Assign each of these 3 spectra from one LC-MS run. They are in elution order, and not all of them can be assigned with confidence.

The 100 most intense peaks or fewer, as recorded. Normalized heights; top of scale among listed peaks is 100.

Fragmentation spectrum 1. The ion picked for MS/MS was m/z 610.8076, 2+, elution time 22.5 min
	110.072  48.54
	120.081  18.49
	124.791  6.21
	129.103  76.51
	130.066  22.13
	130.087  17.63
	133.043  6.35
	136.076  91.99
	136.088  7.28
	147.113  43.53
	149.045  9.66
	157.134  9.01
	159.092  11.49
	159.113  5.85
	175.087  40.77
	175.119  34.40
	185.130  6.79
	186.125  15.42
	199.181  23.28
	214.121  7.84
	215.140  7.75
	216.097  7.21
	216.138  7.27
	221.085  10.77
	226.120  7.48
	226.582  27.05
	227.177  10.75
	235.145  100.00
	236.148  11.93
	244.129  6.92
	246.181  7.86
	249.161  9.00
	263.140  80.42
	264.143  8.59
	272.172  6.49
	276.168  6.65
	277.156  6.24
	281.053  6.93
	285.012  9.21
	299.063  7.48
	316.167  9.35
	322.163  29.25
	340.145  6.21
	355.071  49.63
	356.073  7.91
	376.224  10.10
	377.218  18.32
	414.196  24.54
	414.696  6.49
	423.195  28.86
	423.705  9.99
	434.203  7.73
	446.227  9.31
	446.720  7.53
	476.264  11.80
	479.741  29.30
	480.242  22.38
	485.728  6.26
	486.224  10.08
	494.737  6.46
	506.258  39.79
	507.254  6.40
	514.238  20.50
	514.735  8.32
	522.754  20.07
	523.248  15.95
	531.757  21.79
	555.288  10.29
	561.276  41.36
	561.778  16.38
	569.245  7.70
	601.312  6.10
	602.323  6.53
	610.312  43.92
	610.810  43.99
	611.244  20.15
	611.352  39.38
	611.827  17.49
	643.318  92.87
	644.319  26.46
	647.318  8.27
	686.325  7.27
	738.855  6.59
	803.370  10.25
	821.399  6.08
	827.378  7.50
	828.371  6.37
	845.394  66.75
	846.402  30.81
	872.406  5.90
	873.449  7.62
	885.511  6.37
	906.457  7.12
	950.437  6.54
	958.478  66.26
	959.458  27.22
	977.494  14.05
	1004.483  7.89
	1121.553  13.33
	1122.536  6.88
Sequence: VYLW[Oxidation]HETTR 0.75
Identified fragments: 235.145 a2, 643.318 y5, 136.076 imm Y, 263.140 b2, 845.394 y6, 958.478 y7, 110.072 imm H, 610.810 prec²⁺, 561.276 y8²⁺, 506.258 y4, 175.119 y1, 846.402 y6 13C, 479.741 y7²⁺, 322.163 y5²⁺, 423.195 y6²⁺, 644.319 y5 13C, 414.196 y6-H2O²⁺, 480.242 y7²⁺ 13C, 377.218 y3, 561.778 y8²⁺ 13C, 1121.553 y8, 236.148 a2 13C, 159.092 imm W, 376.224 b3, 316.167 internal-LW[Oxidation], 249.161 internal-YL-CO, 264.143 b2 13C, 827.378 y6-H2O, 276.168 y2, 414.696 y6-H2O²⁺ 13C, 828.371 y6-NH3, 277.156 internal-YL

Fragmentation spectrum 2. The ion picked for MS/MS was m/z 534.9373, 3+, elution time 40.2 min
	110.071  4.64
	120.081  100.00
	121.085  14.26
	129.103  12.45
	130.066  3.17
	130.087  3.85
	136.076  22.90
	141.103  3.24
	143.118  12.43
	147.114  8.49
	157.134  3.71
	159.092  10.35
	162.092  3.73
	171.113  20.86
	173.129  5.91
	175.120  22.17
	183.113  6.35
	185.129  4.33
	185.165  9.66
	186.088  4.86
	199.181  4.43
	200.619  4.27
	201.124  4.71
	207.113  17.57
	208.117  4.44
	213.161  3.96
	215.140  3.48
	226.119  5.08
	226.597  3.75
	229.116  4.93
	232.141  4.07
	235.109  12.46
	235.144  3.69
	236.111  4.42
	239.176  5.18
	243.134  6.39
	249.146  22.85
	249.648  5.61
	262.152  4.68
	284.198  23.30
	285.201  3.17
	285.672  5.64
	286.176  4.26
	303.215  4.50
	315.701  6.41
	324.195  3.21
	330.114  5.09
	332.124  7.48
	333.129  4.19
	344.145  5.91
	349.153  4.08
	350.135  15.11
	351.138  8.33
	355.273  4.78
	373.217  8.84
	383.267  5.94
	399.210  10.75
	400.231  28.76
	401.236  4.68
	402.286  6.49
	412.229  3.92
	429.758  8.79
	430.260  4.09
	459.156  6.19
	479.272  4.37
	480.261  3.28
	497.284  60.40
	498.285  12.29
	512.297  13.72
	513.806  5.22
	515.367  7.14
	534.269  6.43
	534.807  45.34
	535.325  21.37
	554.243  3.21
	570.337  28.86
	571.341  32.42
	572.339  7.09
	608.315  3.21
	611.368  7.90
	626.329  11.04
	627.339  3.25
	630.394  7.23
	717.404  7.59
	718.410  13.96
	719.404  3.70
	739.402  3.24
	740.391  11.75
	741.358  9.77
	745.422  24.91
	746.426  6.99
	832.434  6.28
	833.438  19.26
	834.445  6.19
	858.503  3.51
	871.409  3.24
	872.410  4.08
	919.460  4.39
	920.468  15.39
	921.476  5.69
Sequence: VALVYGQMN[Deamidated]EPPGAR 0.90; or VALVYGQ[Deamidated]MNEPPGAR 0.10
Mods: deamidation on N9
Precursor error: +1.8 ppm
Protein match: ATP synthase subunit beta, chloroplastic (atpB, P19366)
Organism: Arabidopsis thaliana
Identified fragments (first sequence): 497.284 y5, 400.231 y4, 284.198 b3, 136.076 imm Y, 249.146 y5²⁺, 175.120 y1, 171.113 b2, 143.118 a2, 498.285 y5 13C, 626.329 y6, 741.358 y7, 383.267 b4, 249.648 y5²⁺ 13C, 226.119 internal-PGA, 355.273 a4, 401.236 y4 13C, 200.619 y4²⁺, 349.153 internal-YGQ, 480.261 y5-NH3, 608.315 y6-H2O, 285.201 b3 13C

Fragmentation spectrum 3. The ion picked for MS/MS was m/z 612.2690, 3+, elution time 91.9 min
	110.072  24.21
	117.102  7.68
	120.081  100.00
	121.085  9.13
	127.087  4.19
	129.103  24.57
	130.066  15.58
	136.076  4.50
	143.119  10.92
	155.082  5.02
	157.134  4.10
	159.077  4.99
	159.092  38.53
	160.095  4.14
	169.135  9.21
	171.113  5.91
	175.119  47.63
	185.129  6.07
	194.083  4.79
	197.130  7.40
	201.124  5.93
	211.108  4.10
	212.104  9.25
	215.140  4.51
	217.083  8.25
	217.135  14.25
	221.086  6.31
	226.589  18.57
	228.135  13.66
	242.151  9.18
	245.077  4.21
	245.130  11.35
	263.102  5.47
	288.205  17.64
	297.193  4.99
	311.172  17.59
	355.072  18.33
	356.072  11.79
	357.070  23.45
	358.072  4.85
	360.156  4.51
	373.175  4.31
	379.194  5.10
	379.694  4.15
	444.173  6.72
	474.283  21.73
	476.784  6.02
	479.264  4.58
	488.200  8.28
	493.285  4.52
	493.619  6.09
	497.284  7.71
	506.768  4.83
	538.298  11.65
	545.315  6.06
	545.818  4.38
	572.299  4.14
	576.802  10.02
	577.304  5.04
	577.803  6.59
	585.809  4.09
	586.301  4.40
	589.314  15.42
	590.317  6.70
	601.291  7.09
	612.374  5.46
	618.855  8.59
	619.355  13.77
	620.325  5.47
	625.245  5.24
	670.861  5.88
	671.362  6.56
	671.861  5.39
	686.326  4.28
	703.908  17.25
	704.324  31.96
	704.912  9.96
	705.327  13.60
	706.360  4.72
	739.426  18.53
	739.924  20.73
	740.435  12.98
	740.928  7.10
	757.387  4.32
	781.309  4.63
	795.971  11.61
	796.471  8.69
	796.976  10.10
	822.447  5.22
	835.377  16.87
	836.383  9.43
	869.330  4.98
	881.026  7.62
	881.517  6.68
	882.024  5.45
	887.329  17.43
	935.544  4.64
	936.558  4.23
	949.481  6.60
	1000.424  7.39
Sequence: DEKDLFDIMDDWLR with an aluminium ion in place of three protons (+23.958 Da) (unlocalised) 0.90
Protein match: Photosystem II D2 protein (psbD, P56761)
Organism: Arabidopsis thaliana
Identified fragments: 120.081 imm F, 175.119 y1, 159.092 imm W, 704.324 y5, 474.283 y3, 288.205 y2, 887.329 b7, 835.377 y6, 589.314 y4, 705.327 y5 13C, 836.383 y6 13C, 121.085 imm F 13C, 217.083 a2, 1000.424 b8, 444.173 b7²⁺, 590.317 y4 13C, 625.245 b5, 869.330 b7-H2O, 373.175 b3, 686.326 y5-H2O, 245.077 b2, 160.095 imm W 13C

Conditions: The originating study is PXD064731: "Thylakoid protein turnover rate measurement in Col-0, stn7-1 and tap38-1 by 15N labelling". The sample was sourced from Arabidopsis thaliana. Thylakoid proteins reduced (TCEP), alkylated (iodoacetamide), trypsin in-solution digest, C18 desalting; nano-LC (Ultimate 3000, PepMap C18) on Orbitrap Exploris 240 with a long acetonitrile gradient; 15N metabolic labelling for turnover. Recorded for this sample: strain: Col-0; genotype: wild type; treatment: 15N metabolic labelling. The proteins had been digested by trypsin. Spectra were acquired by HCD fragmentation; the instrument was Orbitrap Exploris 240.